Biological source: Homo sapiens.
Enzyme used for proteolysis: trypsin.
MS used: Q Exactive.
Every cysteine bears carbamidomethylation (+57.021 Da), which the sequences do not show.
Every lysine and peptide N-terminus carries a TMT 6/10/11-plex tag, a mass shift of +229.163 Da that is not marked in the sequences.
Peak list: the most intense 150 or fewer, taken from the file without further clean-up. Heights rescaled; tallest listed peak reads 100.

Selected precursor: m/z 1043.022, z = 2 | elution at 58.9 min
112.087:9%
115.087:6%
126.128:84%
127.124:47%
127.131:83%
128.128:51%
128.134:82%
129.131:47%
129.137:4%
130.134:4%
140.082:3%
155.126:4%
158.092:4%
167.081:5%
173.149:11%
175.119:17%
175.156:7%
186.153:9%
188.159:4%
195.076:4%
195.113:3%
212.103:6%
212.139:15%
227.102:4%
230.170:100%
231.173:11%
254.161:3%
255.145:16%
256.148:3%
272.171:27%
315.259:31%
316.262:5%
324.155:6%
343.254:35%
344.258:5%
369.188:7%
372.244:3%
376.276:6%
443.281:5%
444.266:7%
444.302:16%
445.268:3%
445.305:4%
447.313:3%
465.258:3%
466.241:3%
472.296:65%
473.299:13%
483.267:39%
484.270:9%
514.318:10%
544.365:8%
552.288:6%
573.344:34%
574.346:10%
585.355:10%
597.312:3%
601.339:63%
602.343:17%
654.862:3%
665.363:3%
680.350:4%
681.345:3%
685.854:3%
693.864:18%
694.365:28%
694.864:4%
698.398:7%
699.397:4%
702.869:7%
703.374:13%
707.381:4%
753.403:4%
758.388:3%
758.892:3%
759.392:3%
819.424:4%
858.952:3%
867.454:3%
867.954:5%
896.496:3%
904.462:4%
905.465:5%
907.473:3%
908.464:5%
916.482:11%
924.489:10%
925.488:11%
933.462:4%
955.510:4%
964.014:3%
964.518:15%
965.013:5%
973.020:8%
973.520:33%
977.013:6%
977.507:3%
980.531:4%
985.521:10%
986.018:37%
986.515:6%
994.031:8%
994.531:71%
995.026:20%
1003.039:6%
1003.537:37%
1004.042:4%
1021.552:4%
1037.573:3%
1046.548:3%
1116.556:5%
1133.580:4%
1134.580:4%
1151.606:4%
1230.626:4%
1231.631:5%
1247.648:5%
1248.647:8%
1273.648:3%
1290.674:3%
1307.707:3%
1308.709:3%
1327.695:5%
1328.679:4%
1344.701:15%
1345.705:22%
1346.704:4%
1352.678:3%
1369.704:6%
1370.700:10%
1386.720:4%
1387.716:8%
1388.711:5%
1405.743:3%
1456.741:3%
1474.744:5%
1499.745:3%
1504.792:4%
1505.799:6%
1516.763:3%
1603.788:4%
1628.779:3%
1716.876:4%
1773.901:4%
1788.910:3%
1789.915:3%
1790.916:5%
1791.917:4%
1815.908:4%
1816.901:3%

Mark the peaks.
immonium R-NH3 = 112.087; reporter = 126.128; reporter = 127.124; reporter = 127.131; reporter = 128.128; reporter = 128.134; reporter = 129.131; reporter = 129.137; reporter = 130.134; y1-NH3 = 158.092; y1 = 175.119; tag ion = 230.170; tag ion 13C = 231.173; y2-H2O = 254.161; y2-NH3 = 255.145; y2-NH3 13C = 256.148; y2 = 272.171; a1 = 315.259; a1 13C = 316.262; internal EPP = 324.155; b1 = 343.254; b1 13C = 344.258; y3-NH3 = 369.188; a2 = 444.302; a2 13C = 445.305; y4-H2O = 465.258; y4-NH3 = 466.241; b2 = 472.296; b2 13C = 473.299; y4 = 483.267; y4 13C = 484.270; y5-H3PO4 = 552.288; a3 = 573.344; a3 13C = 574.346; b3 = 601.339; b3 13C = 602.343; y6-H3PO4 = 680.350; y12-H3PO4²⁺ = 693.864; y12-H3PO4²⁺ 13C = 694.365; y12-H3PO4²⁺ 13C2 = 694.864; b4 = 698.398; b4 13C = 699.397; internal PPELNR = 707.381; y13-H3PO4²⁺ = 758.388; y13-H3PO4²⁺ 13C = 758.892; y13-H3PO4²⁺ 13C2 = 759.392; a6 = 896.496; b6 = 924.489; b6 13C = 925.488; p-H3PO4²⁺ = 994.031; b7 = 1037.573; b8 = 1151.606; b9 = 1307.707; b9 13C = 1308.709; y12-H3PO4 = 1386.720; b11-H3PO4 = 1504.792; b11-H3PO4 13C = 1505.799

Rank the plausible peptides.
LEEPPELNRQS(+79.97)PNPR, probability 0.99

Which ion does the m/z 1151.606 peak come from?
m/z 1151.606 is due to b8, that is, the first 8 residues (LEEPPELN), charge 1+.

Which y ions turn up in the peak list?
y1, y2 and y4.

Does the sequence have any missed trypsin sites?
It contains 1, located after R9.